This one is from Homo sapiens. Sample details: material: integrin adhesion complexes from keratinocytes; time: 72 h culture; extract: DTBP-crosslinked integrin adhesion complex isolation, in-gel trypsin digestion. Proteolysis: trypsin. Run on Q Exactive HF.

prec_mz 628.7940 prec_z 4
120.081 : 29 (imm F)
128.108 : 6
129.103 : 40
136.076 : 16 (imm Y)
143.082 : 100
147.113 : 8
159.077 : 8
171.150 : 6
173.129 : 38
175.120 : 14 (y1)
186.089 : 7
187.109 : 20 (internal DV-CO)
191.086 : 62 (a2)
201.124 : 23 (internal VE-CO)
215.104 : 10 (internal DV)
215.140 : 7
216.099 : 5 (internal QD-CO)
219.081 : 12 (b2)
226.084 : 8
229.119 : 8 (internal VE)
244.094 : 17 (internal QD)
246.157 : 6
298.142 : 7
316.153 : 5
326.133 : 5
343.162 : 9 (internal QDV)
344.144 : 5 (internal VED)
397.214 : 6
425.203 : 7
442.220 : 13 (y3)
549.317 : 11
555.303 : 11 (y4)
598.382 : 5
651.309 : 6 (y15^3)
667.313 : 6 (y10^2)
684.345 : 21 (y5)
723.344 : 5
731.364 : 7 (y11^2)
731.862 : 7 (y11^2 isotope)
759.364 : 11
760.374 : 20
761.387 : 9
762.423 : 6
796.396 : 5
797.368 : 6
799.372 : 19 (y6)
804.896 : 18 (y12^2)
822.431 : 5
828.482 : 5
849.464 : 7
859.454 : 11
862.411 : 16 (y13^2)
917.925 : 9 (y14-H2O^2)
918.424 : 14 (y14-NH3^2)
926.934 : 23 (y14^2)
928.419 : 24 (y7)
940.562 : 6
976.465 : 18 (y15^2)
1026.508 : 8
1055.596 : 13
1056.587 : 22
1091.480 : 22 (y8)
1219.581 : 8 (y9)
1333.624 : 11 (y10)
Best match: SMQDVVEDFKNKYEDEINH(+15.99)R
Assignment confidence: 75%